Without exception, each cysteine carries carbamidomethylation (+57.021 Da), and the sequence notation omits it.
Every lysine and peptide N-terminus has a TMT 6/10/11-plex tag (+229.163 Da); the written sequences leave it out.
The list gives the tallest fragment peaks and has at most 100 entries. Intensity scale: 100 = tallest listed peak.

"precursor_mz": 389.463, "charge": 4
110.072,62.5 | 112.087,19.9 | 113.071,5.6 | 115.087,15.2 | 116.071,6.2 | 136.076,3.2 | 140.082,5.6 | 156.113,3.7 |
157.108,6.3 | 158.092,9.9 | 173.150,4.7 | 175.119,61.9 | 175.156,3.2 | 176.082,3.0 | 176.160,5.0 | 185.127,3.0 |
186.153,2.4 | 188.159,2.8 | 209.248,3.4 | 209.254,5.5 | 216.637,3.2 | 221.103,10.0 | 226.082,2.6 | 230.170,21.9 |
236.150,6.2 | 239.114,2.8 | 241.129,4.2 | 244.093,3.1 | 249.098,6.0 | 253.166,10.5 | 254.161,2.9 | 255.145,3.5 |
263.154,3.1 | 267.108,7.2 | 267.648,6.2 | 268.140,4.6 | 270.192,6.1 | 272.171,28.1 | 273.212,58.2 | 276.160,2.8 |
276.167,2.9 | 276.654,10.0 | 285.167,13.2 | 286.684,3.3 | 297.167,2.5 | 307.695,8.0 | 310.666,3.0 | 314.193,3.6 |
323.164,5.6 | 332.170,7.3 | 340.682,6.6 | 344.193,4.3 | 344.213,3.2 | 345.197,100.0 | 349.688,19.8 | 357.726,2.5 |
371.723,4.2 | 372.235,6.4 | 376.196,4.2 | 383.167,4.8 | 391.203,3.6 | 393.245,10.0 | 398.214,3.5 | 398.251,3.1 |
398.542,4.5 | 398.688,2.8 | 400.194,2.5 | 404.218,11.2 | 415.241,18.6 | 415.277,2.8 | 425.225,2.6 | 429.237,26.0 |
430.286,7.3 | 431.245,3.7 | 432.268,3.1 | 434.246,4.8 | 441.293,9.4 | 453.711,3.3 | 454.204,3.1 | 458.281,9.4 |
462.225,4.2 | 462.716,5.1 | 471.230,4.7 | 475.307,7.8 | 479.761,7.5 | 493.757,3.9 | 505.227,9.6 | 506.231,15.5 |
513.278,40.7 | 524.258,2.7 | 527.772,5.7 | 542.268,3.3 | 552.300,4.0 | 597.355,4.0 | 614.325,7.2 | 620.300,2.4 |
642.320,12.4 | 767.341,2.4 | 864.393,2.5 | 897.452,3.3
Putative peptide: DLRQDEHTRR
Probability: 0.99
PTMs: only the fixed ones; Elemental formula: C60[13C]4H108N23[15N]O21; Calculated monoisotopic mass: 1553.8225 Da; Intensity explained: 59%; Bonds covered: 8 of 9; Taxon: Homo sapiens
Assignments: H immonium (110.072), R-NH3 immonium (112.087), y1-H2O (157.108), y1-NH3 (158.092), y1 (175.119), y3^2 (216.637), int(HT-H2O) (221.103), whole tag (230.170), int(HT) (239.114), int(QD) (244.093), int(EH-H2O) (249.098), int(EH) (267.108), int(LR) (270.192), y4-H2O^2 (276.160), y4-NH3^2 (276.654), y4^2 (285.167), b3^2 (307.695), y2-NH3 (314.193), y5-H2O^2 (340.682), b1 (345.197), y5^2 (349.688), b4^2 (371.723), int(LRQ) (398.251), y6-NH3^2 (398.688), int(RQD) (400.194), y9^3 (404.218), y3-NH3 (415.241), b5^2 (429.237), a2 (430.286), y3 (432.268), b2 (458.281), y7-H2O^2 (462.225), y7-NH3^2 (462.716), y7^2 (471.230), b6^2 (493.757), int(LRQD) (513.278), int(EHTR) (524.258), y4-NH3 (552.300), b3-NH3 (597.355)

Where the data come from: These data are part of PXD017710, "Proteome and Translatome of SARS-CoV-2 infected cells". Sampled organism(s): Homo sapiens. The sample: run type: fraction series; material: cells; fraction: 2. Digested with trypsin. Spectra from Q Exactive HF, fragmentation method HCD.